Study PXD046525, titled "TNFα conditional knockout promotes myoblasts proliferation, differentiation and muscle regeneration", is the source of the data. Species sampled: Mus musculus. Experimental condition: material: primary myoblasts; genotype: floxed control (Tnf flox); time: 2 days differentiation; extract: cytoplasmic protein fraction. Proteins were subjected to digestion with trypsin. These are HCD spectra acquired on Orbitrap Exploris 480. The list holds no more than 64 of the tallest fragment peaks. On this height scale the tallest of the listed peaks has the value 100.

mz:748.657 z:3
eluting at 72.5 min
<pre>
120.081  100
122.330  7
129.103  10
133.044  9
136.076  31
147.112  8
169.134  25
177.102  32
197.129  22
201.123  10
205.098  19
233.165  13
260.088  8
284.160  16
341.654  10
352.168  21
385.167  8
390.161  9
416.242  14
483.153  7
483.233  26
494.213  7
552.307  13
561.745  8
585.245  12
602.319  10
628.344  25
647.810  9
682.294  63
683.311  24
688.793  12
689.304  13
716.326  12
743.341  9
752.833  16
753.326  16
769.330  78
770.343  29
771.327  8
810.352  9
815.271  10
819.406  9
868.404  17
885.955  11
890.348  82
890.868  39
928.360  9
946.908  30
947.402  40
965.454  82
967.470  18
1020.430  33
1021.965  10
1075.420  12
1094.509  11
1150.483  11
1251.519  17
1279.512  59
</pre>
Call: no reliable match
Precursor neutral mass: 2242.949 Da